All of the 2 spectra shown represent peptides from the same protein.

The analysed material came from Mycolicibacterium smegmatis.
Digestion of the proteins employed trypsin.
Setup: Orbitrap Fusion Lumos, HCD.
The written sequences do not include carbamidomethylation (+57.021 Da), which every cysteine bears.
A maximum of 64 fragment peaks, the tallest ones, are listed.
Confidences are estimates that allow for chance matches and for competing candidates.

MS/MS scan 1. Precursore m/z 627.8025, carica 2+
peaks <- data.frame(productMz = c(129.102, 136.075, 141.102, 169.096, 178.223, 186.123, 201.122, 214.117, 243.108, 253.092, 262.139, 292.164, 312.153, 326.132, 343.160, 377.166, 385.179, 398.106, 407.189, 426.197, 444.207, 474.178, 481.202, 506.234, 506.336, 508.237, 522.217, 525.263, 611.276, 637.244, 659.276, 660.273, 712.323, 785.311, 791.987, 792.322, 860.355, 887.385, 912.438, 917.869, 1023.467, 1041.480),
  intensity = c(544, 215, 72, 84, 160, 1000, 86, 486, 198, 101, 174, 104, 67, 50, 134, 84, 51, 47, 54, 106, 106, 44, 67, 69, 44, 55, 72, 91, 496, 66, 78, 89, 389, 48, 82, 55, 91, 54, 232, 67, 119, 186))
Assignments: 243.108 y2 +HS | 385.179 y4 +AA | 611.276 y6 +PE | 712.323 y7 +T | 912.438 y9 +TV | 1041.480 y10 +E | 214.117 b2 +NV | 343.160 b3 +E | 444.207 b4 +T | 1023.467 y10-H2O | 326.132 b3-NH3 | 426.197 b4-H2O | 525.263 b5-H2O | 186.123 a2 | 201.122 internal TV | 506.234 internal PEAAH
Putative IDs:
1) NVETVTPEAAHS - 0.99

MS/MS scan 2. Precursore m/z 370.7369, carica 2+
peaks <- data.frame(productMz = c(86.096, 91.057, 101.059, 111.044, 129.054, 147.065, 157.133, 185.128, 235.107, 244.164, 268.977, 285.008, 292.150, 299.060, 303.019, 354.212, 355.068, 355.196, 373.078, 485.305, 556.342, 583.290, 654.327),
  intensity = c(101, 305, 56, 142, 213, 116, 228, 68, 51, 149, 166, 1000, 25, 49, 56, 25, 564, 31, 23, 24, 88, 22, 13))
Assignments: 244.164 y2 +PK | 485.305 y4 +LQ | 556.342 y5 +A | 185.128 b2 +AL | 354.212 y3-H2O | 355.196 y3-NH3 | 157.133 a2 | 86.096 immonium L/I
Putative IDs:
1) ALALQPK - 0.90

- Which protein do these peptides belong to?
  Oligopeptide transport ATP-binding protein AppF (MSMEG_0639, A0QQ61).

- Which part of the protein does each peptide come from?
  ALALQPK (169-175), NVETVTPEAAHS (325-336).

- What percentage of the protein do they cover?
  19 of 336 residues (6%).